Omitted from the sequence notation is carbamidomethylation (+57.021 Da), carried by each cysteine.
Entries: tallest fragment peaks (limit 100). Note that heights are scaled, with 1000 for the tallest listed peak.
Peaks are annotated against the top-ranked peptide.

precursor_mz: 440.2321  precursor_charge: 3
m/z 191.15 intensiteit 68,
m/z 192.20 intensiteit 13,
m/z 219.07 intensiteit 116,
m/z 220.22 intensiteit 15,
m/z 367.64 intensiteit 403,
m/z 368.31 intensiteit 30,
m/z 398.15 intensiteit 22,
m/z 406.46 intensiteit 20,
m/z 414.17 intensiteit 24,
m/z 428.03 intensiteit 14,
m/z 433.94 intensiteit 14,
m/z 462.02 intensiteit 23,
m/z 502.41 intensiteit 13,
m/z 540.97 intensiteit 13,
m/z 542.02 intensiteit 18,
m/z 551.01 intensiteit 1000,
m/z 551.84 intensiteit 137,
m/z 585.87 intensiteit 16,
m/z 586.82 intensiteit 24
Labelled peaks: 551.01 = y10^2+, 367.64 = y10^3+, 219.07 = b2 +FA, 191.15 = a2
Leading candidate: FAPIVTMTHSSK [90%]
Mass error: -0.5 ppm; Intensity explained: 80%; Bonds covered: 1 of 11; Source protein: ABC transporter substrate-binding protein (B2M23_13675, A0AAC9QVZ9); Protein's organism: Eubacterium limosum; Neutral mass: 1317.674 Da; Order not shown by the fragments: F1-A2, P3-K12

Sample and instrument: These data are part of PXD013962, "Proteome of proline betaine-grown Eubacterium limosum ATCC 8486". Taxonomy: Eubacterium limosum. Recorded for this sample: strain: ATCC 8486; material: cells; medium: defined medium with 50 mM proline betaine; treatment: growth substrate proline betaine. Proteins were proteolysed with trypsin. Mass spectrometer used: Orbitrap Fusion. Fragment m/z values are accurate only to about 0.5.